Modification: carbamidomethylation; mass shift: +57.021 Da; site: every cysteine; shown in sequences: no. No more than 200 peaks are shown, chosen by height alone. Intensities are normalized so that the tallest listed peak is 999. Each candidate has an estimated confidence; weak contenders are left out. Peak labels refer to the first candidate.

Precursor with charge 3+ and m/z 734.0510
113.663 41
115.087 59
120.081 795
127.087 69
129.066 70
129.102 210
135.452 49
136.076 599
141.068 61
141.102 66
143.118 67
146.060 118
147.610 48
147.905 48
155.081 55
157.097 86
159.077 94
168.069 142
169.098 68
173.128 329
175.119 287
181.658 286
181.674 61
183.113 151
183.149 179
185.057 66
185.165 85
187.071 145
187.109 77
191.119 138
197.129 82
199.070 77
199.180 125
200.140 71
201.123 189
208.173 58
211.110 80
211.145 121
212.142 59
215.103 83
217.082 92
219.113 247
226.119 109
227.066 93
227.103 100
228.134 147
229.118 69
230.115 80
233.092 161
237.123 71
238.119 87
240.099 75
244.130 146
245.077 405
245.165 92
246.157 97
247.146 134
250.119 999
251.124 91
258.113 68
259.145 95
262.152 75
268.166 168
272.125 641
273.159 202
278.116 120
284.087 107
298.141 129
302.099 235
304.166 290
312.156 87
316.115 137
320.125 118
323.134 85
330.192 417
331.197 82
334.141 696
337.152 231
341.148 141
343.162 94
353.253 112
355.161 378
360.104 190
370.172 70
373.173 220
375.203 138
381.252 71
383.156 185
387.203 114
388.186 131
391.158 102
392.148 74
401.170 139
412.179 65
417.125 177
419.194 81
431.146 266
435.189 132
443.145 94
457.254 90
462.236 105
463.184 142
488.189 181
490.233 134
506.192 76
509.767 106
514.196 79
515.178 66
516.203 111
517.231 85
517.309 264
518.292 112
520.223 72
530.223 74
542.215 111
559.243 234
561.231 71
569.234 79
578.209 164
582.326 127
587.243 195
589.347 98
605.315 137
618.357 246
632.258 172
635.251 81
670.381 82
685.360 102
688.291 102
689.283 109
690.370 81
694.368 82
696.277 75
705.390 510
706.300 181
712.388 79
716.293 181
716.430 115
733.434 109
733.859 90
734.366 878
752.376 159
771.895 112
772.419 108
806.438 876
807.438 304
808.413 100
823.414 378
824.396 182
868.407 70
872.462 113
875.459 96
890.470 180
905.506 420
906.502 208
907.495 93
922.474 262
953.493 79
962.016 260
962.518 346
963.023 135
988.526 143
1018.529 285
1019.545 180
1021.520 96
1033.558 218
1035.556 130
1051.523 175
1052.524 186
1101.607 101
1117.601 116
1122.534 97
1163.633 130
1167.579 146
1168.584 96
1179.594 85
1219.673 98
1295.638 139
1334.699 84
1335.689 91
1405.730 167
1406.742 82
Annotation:
- y(1) +R, 175.119
- y(2) +S, 262.152
- y(5) +GVV, 517.309
- y(6) +T, 618.357
- y(7) +S, 705.390
- y(8) +T, 806.438
- y(9) +V, 905.506
- y(10) +Q, 1033.558
- y(12) +SV, 1219.673
- y(13) +D, 1334.699
- y(14) +A, 1405.730
- y(15)^2+ +H, 771.895
- y(19)^2+, 962.016
- b(2) +NY, 278.116
- b(11), 1167.579
- b(12) +Q, 1295.638
- y(14)-18^2+, 694.368
- a(2), 250.119
- internal-PLG, 268.166
- internal-ADSV, 373.173
- internal-PLGI, 381.252
- internal-PLGIHA, 589.347
- immonium Y, 136.076
- a(2) M+1, 251.124
- y(8) M+1, 807.438
- y(9) M+1, 906.502
- y(19)^2+ M+1, 962.518
- y(19)^2+ M+2, 963.023
- b(11) M+1, 1168.584
- y(14) M+1, 1406.742
Best candidate: NYPLGIHADSVQVTSTGVVSR, 0.99
Mods: none; Calculated mass: 2199.1284 Da; Precursor mass error: +1.3 ppm; Matched intensity: 26%; Bonds covered: 13 of 20; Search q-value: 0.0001; From protein: Uncharacterized protein Rv0479c (Rv0479c, P9WKV7); Protein positions: 308-328; Taxon: Mycobacterium tuberculosis; Precursor neutral mass: 2199.131 Da; Residues the ladder does not order: N1-Y2, P3-I6, S10-V11, G17-V19

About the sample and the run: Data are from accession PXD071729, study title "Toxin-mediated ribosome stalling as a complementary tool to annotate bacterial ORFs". Sample: Mycobacterium tuberculosis H37Rv. Enzyme used for proteolysis: trypsin. Mass spectrometer used: Orbitrap Eclipse.